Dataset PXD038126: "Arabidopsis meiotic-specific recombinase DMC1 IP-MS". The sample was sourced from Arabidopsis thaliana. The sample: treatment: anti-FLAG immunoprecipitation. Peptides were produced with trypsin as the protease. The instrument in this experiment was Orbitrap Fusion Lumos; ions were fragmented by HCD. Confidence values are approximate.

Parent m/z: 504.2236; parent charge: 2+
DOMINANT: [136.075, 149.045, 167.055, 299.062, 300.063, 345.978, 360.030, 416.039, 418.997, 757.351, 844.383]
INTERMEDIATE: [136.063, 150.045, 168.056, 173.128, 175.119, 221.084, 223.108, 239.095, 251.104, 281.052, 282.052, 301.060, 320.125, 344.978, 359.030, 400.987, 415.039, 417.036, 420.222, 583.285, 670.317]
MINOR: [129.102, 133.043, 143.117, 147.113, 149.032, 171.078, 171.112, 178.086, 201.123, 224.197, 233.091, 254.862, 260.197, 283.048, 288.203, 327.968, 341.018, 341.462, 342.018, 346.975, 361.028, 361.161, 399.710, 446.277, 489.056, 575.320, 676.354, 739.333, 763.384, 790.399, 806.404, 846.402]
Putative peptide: YSSSYSASR
Probability: 99%
Chemical formula: C42H62N12O17; Calculated monoisotopic mass: 1006.4356 Da; Intensity explained: 21%; Measured neutral mass: 1006.433 Da
Annotation: 136.075 -> imm(Y) | 175.119 -> y1 | 223.108 -> a2 | 233.091 -> b2-H2O | 251.104 -> b2 | 320.125 -> b3-H2O | 420.222 -> y4 | 583.285 -> y5 | 670.317 -> y6 | 739.333 -> y7-H2O | 757.351 -> y7 | 844.383 -> y8